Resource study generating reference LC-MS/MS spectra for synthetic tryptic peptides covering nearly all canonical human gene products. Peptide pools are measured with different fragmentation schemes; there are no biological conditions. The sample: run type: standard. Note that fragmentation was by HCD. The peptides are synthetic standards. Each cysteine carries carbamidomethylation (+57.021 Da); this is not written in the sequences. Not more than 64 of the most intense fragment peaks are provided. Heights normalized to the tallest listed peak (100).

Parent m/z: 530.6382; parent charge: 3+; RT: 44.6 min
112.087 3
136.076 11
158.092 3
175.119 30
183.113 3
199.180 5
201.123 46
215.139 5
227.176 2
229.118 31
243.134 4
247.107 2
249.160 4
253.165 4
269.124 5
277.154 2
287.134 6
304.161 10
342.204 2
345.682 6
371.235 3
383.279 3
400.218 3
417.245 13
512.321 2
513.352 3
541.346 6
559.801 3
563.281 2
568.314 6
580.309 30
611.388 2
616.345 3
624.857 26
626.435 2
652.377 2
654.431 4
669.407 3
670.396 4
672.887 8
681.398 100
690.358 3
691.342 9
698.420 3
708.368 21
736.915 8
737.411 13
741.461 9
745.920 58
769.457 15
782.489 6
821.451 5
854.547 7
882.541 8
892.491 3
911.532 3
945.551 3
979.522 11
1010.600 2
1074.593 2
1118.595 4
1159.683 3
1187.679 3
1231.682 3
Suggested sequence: VEILRSAIQYIER
Confidence in the match: high
Lower-ranked matches: none in contention
Elemental formula: C71H120N20O21
Monoisotopic mass: 1588.8937 Da
Share of listed intensity explained: 90%
Bond coverage: 12 of 12
Measured neutral mass: 1588.893 Da
Fragment matches:
175.119: y1 +R
304.161: y2 +E
417.245: y3 +I
580.309: y4 +Y
708.368: y5 +Q
821.451: y6 +I
892.491: y7 +A
979.522: y8 +S
568.314: y9 2+ +R
624.857: y10 2+ +L
681.398: y11 2+ +I
745.920: y12 2+ +E
229.118: b2 +VE
342.204: b3 +I
611.388: b5 +LR
698.420: b6 +S
769.457: b7 +A
882.541: b8 +I
1010.600: b9 +Q
158.092: y1-NH3
287.134: y2-NH3
400.218: y3-NH3
563.281: y4-NH3
690.358: y5-H2O
691.342: y5-NH3
345.682: y5-H2O 2+
1118.595: y9-NH3
559.801: y9-NH3 2+
1231.682: y10-NH3
616.345: y10-NH3 2+
672.887: y11-NH3 2+
736.915: y12-H2O 2+
737.411: y12-NH3 2+
201.123: a2
741.461: a7
854.547: a8
199.180: IL-CO internal
215.139: EI-CO internal
227.176: IL internal
243.134: EI internal
249.160: YI-CO internal
277.154: YI internal
383.279: ILR internal
512.321: EILR internal
112.087: R-NH3 immonium
136.076: Y immonium